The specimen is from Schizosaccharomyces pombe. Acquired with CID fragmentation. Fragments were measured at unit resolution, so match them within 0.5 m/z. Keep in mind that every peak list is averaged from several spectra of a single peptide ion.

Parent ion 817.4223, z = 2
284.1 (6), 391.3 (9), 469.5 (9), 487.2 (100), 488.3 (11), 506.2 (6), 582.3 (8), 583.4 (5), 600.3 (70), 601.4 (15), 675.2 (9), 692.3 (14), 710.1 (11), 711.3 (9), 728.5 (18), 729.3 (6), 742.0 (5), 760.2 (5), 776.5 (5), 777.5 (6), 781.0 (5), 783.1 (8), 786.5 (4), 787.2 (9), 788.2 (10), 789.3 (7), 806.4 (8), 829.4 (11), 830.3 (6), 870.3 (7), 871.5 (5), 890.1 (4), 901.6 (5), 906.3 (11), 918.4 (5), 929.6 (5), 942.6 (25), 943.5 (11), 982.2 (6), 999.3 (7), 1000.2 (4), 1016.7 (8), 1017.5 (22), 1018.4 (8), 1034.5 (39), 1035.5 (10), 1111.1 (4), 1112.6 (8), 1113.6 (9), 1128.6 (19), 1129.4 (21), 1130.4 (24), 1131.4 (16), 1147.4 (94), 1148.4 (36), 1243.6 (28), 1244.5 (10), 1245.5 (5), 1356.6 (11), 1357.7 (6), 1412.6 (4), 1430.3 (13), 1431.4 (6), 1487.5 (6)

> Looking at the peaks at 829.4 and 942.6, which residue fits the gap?
Taking the difference yields 113.2, in agreement with leucine or isoleucine (L/I), residue mass 113.1.

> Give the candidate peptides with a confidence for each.
NYLDWITQLPWGK 99%

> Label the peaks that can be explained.
391.3 -> b3, 487.2 -> y4, 506.2 -> b4, 582.3 -> y5-H2O, 600.3 -> y5, 601.4 -> y5 isotope, 675.2 -> b5-NH3, 692.3 -> b5, 728.5 -> y6, 787.2 -> b6-H2O, 788.2 -> b6-NH3, 829.4 -> y7, 830.3 -> y7 isotope, 906.3 -> b7, 942.6 -> y8, 943.5 -> y8 isotope, 1017.5 -> b8-NH3, 1018.4 -> b8-NH3 isotope, 1034.5 -> b8, 1035.5 -> b8 isotope, 1128.6 -> y9, 1129.4 -> b9-H2O, 1130.4 -> b9-NH3, 1131.4 -> b9-NH3 isotope, 1147.4 -> b9, 1148.4 -> b9 isotope, 1243.6 -> y10, 1356.6 -> y11, 1357.7 -> y11 isotope, 1412.6 -> b11-H2O, 1487.5 -> b12

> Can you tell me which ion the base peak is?
You are looking at y4 at m/z 487.2, which corresponds to the last 4 residues (PWGK), charge 1+.